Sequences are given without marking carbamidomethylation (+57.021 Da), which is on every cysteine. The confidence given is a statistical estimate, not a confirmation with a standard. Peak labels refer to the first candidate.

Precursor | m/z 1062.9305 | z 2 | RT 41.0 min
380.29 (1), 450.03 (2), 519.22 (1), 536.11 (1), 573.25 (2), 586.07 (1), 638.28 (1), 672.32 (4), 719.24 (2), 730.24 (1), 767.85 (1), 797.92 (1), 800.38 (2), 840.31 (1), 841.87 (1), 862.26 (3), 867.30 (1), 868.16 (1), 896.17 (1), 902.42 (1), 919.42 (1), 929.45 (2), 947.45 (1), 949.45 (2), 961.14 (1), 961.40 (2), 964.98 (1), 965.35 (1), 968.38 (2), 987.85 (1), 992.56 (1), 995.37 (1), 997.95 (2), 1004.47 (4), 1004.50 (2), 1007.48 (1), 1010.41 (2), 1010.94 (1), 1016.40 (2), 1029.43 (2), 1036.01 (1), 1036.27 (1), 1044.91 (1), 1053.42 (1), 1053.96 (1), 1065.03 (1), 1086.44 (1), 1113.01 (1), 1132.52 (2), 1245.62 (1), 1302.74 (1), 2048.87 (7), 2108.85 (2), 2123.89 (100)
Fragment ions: 573.25 -> y5; 672.32 -> y6 +V; 800.38 -> y7 +Q; 947.45 -> y8 +F; 1004.47 -> y9 +G; 1132.52 -> y10 +Q; 1245.62 -> y11 +L; 929.45 -> y8-H2O; 1016.40 -> b17-H2O²⁺
Proposed peptide: EAEDCDCLQGFQVCHSLG
P(correct): 90%
Chemical formula: C85H129N25O33S3
Monoisotopic mass: 2123.8347 Da
Share of listed intensity explained: 11%
Bonds covered: 7 of 17
Neutral mass: 2123.846 Da
Peptide ends: one end was not made by the enzyme
Stretches of unproven order: E1-C7, C14-G18

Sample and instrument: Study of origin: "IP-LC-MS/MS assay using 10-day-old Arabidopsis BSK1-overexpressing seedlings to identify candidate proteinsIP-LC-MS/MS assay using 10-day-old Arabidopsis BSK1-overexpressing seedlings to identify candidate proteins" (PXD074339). The sample comes from Arabidopsis thaliana. Proteolytic enzyme: trypsin. For these measurements the instrument was timsTOF Pro and fragmentation was done by CID.